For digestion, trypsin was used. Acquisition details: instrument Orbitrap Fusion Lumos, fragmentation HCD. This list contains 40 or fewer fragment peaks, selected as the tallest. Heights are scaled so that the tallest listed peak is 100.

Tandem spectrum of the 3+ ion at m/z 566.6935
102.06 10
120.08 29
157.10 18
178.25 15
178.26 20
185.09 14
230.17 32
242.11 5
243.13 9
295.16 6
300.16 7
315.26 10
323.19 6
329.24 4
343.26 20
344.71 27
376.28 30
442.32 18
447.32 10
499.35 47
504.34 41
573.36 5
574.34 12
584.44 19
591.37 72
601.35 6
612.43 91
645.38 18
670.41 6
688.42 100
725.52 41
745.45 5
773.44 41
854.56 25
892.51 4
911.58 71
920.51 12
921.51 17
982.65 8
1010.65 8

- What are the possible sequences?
  [+229.1629]-LVGILEGVPSGAK[+229.1629]
Reliability: secure, 99%

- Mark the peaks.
  102.06 [E immonium], 157.10 [internal-VG], 185.09 [internal-PS], 230.17 [tag ion], 242.11 [internal-PSG], 243.13 [internal-LE], 300.16 [internal-LEG], 315.26 [a1], 343.26 [b1], 344.71 [y5^2+], 376.28 [y1], 442.32 [b2], 447.32 [y2], 499.35 [b3], 504.34 [y3], 573.36 [y4-H2O], 574.34 [y4-NH3], 584.44 [a4], 591.37 [y4], 612.43 [b4], 670.41 [y5-H2O], 688.42 [y5], 725.52 [b5], 854.56 [b6], 911.58 [b7], 982.65 [a8], 1010.65 [b8]

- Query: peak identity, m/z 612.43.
  What appears at m/z 612.43 is b4, namely the first 4 residues (LVGI), charge 1+.

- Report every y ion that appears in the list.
  y1, y2, y3, y4 and y5.

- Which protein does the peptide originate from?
  Chorismate synthase (aroC, B8FQ92), residues 14 to 26.

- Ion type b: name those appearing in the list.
  b1, b2, b3, b4, b5, b6, b7 and b8.